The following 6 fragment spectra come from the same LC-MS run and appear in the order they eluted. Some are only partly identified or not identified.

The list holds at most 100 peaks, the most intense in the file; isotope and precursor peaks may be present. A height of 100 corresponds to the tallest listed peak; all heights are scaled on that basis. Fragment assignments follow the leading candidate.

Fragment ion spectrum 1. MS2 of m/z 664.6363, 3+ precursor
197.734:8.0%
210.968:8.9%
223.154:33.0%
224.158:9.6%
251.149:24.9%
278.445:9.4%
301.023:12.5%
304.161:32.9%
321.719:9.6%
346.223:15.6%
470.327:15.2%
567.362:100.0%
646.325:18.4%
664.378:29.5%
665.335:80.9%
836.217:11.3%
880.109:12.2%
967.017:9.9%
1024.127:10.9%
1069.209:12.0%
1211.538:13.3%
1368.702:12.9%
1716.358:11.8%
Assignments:
mz,ion
223.154,a2
224.158,a2 M+1
251.149,b2
304.161,y2
346.223,b3-H2O
1211.538,y11
Best match: HLLAC(+57.02)GGAPETDHAAADER isolated at M+1
How sure: about even, 60%
Not ruled out: -
Observed mass: 1990.887 Da (M+1 peak)

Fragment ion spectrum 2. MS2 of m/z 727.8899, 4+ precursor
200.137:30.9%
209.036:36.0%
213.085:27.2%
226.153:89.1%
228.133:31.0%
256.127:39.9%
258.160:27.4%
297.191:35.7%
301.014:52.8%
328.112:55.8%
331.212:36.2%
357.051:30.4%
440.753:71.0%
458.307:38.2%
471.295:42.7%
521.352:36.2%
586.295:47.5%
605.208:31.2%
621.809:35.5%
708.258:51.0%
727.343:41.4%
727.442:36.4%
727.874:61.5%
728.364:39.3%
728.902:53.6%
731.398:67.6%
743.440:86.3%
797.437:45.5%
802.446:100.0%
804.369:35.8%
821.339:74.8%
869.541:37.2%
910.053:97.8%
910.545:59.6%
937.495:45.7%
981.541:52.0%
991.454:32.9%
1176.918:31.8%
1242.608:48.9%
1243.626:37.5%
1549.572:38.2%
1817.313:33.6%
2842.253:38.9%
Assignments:
mz,ion
256.127,internal PSA
297.191,internal APK
440.753,y8++
458.307,y4
708.258,b5
743.440,y7
797.437,y15++
821.339,b6
981.541,y9
Best match: YYDHELPVAPKPSAMILTHGLDAVIR isolated at M+2
How sure: highly likely, 90%
Not ruled out: -
Modified residues: none
Protein match: Malto-oligosyltrehalose synthase (NITMOv2_3876, A0A0K2GH20)
Location: 171-196
Species: Nitrospira moscoviensis
Observed mass: 2907.530 Da (M+2 peak)

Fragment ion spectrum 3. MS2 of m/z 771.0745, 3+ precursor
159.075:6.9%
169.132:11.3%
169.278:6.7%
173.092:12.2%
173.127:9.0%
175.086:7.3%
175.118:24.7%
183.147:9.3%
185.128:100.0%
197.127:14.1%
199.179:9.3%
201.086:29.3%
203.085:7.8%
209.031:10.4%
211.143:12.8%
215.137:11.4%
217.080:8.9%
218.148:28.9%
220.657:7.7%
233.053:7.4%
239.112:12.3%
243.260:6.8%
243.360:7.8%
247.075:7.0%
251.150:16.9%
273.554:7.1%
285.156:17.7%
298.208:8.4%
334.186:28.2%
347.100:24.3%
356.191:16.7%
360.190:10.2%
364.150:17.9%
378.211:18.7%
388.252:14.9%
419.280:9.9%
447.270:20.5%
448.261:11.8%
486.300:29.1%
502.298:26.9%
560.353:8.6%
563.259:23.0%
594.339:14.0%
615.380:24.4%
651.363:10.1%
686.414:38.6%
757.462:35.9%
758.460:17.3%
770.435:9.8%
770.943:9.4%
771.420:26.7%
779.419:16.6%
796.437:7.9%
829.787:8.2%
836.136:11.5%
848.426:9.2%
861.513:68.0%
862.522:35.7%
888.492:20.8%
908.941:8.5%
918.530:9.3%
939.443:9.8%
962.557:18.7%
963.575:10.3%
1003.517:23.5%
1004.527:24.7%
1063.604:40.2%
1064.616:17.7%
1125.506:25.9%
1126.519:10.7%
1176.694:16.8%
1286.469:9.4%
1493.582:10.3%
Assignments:
mz,ion
185.128,b2
218.148,y2
285.156,internal ING
298.208,b3
334.186,internal PVH
347.100,internal C(+57.02)AD
356.191,internal AING
388.252,y4
447.270,internal IPVH
502.298,y5
594.339,internal PVHLF
615.380,y6
686.414,y7
757.462,y8
758.460,y8 M+1
848.426,b16++
888.492,y9
908.941,y17++
1003.517,y10
1004.527,y10 M+1
Best match: AIIPVHLFGQC(+57.02)ADMAAINGIAK isolated at M+1
How sure: almost certain, 99%
Not ruled out: -
Modified residues: carbamidomethylation on C11
Protein match: Pleiotropic regulatory protein (degT, A0A0K2GGR5)
Location: 127-148
Species: Nitrospira moscoviensis
Observed mass: 2310.202 Da (M+1 peak)

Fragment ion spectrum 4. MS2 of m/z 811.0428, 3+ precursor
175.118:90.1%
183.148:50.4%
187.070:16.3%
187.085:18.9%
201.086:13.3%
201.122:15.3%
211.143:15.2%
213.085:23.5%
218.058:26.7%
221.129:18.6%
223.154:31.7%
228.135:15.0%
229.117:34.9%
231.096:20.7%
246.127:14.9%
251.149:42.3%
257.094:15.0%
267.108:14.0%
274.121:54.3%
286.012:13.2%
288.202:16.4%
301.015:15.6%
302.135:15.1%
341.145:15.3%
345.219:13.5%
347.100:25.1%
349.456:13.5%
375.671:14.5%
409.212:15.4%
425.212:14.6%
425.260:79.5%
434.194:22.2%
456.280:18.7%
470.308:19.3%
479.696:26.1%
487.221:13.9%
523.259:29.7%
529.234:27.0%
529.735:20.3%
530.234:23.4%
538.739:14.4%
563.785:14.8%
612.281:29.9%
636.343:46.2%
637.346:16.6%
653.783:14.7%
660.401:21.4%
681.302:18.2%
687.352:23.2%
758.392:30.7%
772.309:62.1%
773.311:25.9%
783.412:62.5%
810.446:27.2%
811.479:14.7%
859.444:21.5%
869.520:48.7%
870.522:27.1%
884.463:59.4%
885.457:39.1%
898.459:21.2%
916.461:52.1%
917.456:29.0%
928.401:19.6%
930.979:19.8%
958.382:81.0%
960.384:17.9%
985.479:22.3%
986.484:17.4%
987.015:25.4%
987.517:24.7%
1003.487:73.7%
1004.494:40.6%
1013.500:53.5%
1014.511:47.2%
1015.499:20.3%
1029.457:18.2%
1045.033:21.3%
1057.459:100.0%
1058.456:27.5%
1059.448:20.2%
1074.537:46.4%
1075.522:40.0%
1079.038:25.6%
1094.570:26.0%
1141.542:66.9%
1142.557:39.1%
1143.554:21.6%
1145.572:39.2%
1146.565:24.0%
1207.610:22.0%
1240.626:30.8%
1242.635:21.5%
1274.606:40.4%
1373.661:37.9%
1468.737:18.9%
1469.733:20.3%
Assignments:
mz,ion
175.118,y1
201.086,internal EA
201.122,internal VE-CO
223.154,a2
229.117,internal VE
251.149,b2
288.202,y2
425.260,y3
479.696,b7++
523.259,y4-NH3
529.234,b8++
529.735,b8++ M+1
530.234,b8++ M+2
612.281,b5
687.352,y5
758.392,y6
772.309,b6
773.311,b6 M+1
859.444,y7
898.459,y8-H2O
916.461,y8
958.382,b7
985.479,y9-H2O
986.484,y9-H2O M+1
1003.487,y9
1004.494,y9 M+1
1029.457,a8
1057.459,b8
1058.456,b8 M+1
1074.537,y10
1145.572,y11
1274.606,y12
1373.661,y13
Best match: HLTMEC(+57.02)WVVEAASGTAFDHIR isolated at M+1
How sure: almost certain, 99%
Not ruled out: -
Modified residues: carbamidomethylation on C6
Protein match: histidine kinase (NITMOv2_4540, A0A0K2GJ87)
Location: 306-326
Species: Nitrospira moscoviensis
Observed mass: 2430.107 Da (M+1 peak)

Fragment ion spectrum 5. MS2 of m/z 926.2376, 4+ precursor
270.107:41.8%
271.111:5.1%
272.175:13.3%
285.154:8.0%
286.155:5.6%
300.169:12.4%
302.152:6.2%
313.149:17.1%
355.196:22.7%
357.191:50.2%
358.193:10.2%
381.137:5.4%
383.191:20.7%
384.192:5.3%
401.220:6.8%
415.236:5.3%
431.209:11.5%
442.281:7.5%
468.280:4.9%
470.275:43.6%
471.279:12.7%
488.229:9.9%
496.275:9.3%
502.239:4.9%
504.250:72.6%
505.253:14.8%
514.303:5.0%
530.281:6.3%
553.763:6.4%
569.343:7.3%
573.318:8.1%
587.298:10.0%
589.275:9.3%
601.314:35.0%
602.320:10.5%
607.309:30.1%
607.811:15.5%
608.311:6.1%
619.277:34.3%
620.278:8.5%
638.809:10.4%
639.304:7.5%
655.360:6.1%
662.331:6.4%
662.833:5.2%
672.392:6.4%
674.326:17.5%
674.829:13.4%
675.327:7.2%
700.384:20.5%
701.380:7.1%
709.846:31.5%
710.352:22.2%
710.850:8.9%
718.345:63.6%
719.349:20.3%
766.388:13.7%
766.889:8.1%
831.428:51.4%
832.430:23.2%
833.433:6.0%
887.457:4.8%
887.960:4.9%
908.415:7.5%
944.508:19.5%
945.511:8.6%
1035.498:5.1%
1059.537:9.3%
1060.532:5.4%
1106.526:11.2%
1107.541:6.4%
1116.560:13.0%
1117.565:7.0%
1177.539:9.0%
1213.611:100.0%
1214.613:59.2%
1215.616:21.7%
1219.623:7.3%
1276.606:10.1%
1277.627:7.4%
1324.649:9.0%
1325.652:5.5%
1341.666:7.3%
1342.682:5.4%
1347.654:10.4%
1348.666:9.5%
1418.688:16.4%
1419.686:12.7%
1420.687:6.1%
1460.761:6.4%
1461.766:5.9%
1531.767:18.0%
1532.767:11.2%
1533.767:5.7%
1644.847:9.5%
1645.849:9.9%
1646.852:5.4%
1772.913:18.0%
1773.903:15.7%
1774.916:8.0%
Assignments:
mz,ion
270.107,internal PGD
271.111,internal PGD M+1
272.175,internal WI-CO
286.155,internal VW
300.169,internal WI
313.149,internal PSGA
357.191,b3
358.193,b3 M+1
383.191,internal PGDI
384.192,internal PGDI M+1
431.209,internal WIM
442.281,a4
470.275,b4
471.279,b4 M+1
496.275,internal PGDII
504.250,y5
505.253,y5 M+1
530.281,internal VWIM
573.318,a5
601.314,b5
602.320,b5 M+1
607.309,y12++
607.811,y12++ M+1
608.311,y12++ M+2
619.277,y6
620.278,y6 M+1
662.331,y13-H2O++
662.833,y13-H2O++ M+1
672.392,a6
700.384,b6
718.345,y7
719.349,y7 M+1
831.428,y8
832.430,y8 M+1
833.433,y8 M+2
944.508,y9
945.511,y9 M+1
1059.537,y10
1060.532,y10 M+1
1116.560,y11
1117.565,y11 M+1
1213.611,y12
1214.613,y12 M+1
1215.616,y12 M+2
1324.649,y13-NH3
1325.652,y13-NH3 M+1
1341.666,y13
Best match: AVWIMVPSGAPTEETVH(+15.99)AVAALLQPGDIIVDGGNTR isolated at M+1
How sure: about even, 45%
Not ruled out: AVWIMVP(+15.99)SGAPTEETVHAVAALLQPGDIIVDGGNTR isolated at M+1 (less likely, 20%); AVWIMVPSGAP(+15.99)TEETVHAVAALLQPGDIIVDGGNTR isolated at M+1 (less likely, 20%)
The site of the modification is ambiguous.
Protein match: 6-phosphogluconate dehydrogenase (Decarboxylating) (gnd, A0A0K2GAZ1)
Location: 62-97
Species: Nitrospira moscoviensis
Observed mass: 3700.921 Da (M+1 peak)

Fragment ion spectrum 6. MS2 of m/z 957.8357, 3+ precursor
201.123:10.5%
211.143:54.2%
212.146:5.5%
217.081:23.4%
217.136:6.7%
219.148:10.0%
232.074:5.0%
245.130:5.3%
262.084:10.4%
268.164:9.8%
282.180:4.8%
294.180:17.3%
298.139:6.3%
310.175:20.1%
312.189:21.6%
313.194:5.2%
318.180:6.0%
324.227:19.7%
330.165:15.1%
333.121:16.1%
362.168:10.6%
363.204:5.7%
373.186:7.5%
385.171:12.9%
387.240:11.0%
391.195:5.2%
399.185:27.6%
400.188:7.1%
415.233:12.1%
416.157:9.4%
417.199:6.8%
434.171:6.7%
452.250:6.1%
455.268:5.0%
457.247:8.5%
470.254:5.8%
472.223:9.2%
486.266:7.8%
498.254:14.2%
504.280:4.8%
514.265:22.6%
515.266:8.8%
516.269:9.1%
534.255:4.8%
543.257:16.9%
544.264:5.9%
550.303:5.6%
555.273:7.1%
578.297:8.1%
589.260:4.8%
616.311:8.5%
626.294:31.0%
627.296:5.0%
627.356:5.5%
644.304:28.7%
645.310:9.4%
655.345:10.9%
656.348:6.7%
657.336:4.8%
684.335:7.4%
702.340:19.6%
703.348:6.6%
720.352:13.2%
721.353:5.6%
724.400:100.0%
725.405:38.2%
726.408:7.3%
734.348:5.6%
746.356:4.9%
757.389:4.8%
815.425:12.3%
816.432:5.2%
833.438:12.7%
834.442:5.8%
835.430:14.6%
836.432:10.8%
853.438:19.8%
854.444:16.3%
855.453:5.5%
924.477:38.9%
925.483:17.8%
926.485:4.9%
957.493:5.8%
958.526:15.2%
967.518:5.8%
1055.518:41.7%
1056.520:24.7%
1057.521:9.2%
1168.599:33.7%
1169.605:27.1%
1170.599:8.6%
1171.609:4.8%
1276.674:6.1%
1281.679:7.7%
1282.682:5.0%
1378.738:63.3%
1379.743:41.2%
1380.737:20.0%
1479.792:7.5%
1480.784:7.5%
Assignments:
mz,ion
201.123,internal LS
211.143,internal PI
212.146,internal PI M+1
217.081,b2
217.136,internal IM-CO
232.074,internal C(+57.02)A
245.130,internal IM
262.084,internal TC(+57.02)
268.164,internal PLG
294.180,internal TPI-H2O
298.139,internal AEP
310.175,y2
312.189,internal TPI
313.194,internal TPI M+1
318.180,internal GFI
324.227,internal PII
330.165,b3
333.121,internal TC(+57.02)A
391.195,internal SVGF
399.185,b4-H2O
400.188,b4-H2O M+1
415.233,internal PLGF
417.199,b4
434.171,internal TC(+57.02)AT
455.268,internal PIIM
457.247,y3
498.254,b5-H2O
514.265,y4
515.266,y4 M+1
516.269,b5
555.273,b6-H2O
578.297,internal PLGFY
627.356,y5
655.345,internal PIIMAE
656.348,internal PIIMAE M+1
702.340,b7-H2O
703.348,b7-H2O M+1
720.352,b7
721.353,b7 M+1
724.400,y6
725.405,y6 M+1
726.408,y6 M+2
815.425,b8-H2O
816.432,b8-H2O M+1
833.438,b8
834.442,b8 M+1
835.430,y7-H2O
836.432,y7-H2O M+1
853.438,y7
854.444,y7 M+1
855.453,y7 M+2
924.477,y8
925.483,y8 M+1
926.485,y8 M+2
957.493,prec+++
1055.518,y9
1056.520,y9 M+1
1057.521,y9 M+2
1168.599,y10
1169.605,y10 M+1
1170.599,y10 M+2
1171.609,y10 M+3
1281.679,y11
1282.682,y11 M+1
1378.738,y12
1379.743,y12 M+1
1380.737,y12 M+2
1479.792,y13
1480.784,y13 M+1
Best match: TDLSVGFIP(+15.99)ITC(+57.02)ATPIIMAEPLGFYK isolated at M+1
How sure: highly likely, 90%
Not ruled out: -
Modified residues: oxidation on P9 and carbamidomethylation on C12
Protein match: Putative nitrate ABC transporter, nitrate binding protein NrtA (NITMOv2_1271, A0A0K2GA00)
Location: 103-128
Species: Nitrospira moscoviensis
Observed mass: 2870.485 Da (M+1 peak)

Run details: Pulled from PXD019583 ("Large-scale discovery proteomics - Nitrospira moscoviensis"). Sample: Nitrospira moscoviensis. Proteolysis: trypsin. The instrument used was Q Exactive.